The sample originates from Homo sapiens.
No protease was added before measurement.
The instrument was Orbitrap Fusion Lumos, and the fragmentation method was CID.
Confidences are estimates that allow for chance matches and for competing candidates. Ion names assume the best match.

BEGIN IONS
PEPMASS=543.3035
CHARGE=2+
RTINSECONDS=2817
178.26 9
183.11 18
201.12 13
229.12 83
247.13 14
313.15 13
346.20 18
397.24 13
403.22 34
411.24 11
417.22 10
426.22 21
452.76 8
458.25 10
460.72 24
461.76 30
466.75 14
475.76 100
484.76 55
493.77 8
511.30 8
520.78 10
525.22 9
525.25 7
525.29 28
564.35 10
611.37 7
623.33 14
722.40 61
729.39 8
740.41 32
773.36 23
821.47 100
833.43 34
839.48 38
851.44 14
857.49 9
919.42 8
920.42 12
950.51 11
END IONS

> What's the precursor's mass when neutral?
1084.592 Da, which is the difference m/z − 1.00728 multiplied by 2.

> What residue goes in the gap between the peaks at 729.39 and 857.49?
It works out to 128.10, which fits lysine (K) (residue mass 128.09).

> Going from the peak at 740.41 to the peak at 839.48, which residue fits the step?
Measured gap 99.07 versus residue mass 99.07: a match to valine (V).

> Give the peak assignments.
475.76 [b(8)-H2O++], 821.47 [b(7)-H2O], 229.12 [b(2)], 722.40 [b(6)-H2O], 484.76 [b(8)++], 839.48 [b(7)], 740.41 [b(6)], 346.20 [y(3)], 623.33 [b(5)-H2O], 247.13 [y(2)], 201.12 [a(2)], 411.24 [b(7)-H2O++], 950.51 [b(8)-H2O], 857.49 [y(7)], 729.39 [y(6)]

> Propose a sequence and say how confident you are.
EVKHFVVEV
Conf.: 99%

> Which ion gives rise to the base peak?
The peak at m/z 475.76 is assigned to b(8)-H2O++, which represents the first 8 residues (EVKHFVVE), charge 2+ after loss of water.

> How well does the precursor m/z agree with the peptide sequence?
That is an error of +0.7 ppm, since the calculated m/z is 543.3031.